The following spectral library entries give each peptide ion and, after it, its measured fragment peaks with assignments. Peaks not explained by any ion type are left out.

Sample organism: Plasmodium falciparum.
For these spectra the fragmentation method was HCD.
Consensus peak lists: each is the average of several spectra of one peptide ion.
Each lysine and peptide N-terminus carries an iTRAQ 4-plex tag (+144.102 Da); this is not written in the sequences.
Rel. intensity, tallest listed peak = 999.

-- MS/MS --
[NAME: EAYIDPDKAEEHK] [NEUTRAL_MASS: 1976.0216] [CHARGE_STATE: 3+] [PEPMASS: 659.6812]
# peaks
136.076 [31] "imm Y"
145.109 [45] "tag ion"
246.157 [25] "a1"
274.151 [25] "b1"
291.215 [115] "y1"
345.189 [49] "b2"
428.274 [92] "y2"
480.257 [65] "a3"
485.285 [17] "int PDK"
506.293 [17] "y6-H2O^2"
508.252 [106] "b3"
515.300 [355] "y6^2"
539.304 [22] "y3-H2O"
556.321 [16] "int PDKA"
557.316 [35] "y3"
572.812 [25] "y7^2"
593.339 [20] "a4"
602.329 [16] "int KAEE"
612.335 [52] "y8-H2O^2"
621.340 [999] "b4"
653.678 [30] "prec-H2O^3"
678.857 [24] "y9^2"
685.362 [24] "int PDKAE"
686.360 [27] "y4"
736.363 [306] "b5"
757.394 [32] "y5"
775.380 [14] "b11^2"
814.406 [27] "int PDKAEE"
816.926 [20] "y11^2"
852.444 [24] "y12^2"
948.440 [22] "b7"
Estimated confidence: 0.99